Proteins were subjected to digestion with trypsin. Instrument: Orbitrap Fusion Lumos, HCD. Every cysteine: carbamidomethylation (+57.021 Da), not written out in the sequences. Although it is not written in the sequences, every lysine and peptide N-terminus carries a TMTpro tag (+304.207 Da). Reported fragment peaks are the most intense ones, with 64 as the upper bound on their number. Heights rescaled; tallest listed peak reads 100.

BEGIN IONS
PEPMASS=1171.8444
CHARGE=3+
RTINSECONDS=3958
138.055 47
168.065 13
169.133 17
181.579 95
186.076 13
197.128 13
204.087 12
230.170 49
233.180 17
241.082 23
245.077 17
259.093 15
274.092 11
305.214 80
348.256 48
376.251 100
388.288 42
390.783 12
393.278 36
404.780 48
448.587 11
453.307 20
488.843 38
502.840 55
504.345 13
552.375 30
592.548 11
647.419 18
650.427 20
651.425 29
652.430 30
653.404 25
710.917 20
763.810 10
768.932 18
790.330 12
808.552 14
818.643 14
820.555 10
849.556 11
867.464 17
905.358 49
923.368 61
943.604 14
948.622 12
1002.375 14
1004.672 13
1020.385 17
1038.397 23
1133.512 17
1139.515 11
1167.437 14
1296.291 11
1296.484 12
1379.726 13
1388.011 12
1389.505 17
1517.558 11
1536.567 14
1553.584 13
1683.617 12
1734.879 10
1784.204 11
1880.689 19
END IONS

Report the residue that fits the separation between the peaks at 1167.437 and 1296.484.
Gap: 129.047 | Match: glutamate (E) | Residue mass: 129.043

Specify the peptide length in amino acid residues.
26 residues long.

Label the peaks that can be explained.
923.368: y9, 1038.397: y10, 1167.437: y11, 1296.484: y12, 1553.584: y14, 376.251: b1, 808.552: b2, 404.780: b2^2+, 453.307: b3^2+, 1004.672: b4, 502.840: b4^2+, 552.375: b5^2+, 653.404: b7^2+, 710.917: b8^2+, 245.077: y2-18, 905.358: y9-18, 1020.385: y10-18, 1536.567: y14-17, 1880.689: y17-98, 867.464: b11-98^2+, 348.256: a1, 169.133: internal PV-28, 197.128: internal PV, 241.082: internal EE-18, 259.093: internal EE, 305.214: intact tag

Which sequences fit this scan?
AKPVVSDDDS[Phospho]EEEQEEDRSGSGSEED 0.98

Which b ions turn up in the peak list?
b1, b2, b3, b4, b5, b7 and b8.

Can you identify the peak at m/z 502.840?
That's b4^2+ at m/z 502.840, in other words the first 4 residues (AKPV), charge 2+.

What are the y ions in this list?
y9, y10, y11, y12 and y14.